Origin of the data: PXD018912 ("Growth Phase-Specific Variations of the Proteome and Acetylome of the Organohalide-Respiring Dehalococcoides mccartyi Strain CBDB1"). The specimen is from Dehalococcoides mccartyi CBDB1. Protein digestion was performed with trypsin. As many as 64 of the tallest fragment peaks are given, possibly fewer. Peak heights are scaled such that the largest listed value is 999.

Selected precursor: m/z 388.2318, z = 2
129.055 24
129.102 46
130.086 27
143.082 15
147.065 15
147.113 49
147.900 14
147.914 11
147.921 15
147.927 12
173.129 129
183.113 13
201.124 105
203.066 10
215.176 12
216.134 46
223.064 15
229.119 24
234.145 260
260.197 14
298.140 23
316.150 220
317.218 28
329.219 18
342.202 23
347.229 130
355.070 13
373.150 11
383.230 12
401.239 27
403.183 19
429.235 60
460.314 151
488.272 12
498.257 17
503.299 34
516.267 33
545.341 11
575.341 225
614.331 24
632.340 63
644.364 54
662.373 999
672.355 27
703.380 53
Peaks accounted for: 147.11 = y1, 234.15 = y2, 347.23 = y3, 460.31 = y4, 575.34 = y5, 662.37 = y6, 201.12 = b2, 316.15 = b3, 429.24 = b4, 129.10 = y1-H2O, 130.09 = y1-NH3, 216.13 = y2-H2O, 329.22 = y3-H2O, 644.36 = y6-H2O, 183.11 = b2-H2O, 298.14 = b3-H2O, 173.13 = a2, 401.24 = a4, 203.07 = int. SD, 229.12 = int. DL, 342.20 = int. DLL
Best hit: ISDLLSK
Est. probability: 99%
Chemical formula: C34H62N8O12; Calculated monoisotopic mass: 774.4487 Da; Precursor mass error: +0.4 ppm; Matched intensity: 84%; Backbone bonds with an ion: 6 of 6; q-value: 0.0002; Observed mass: 774.449 Da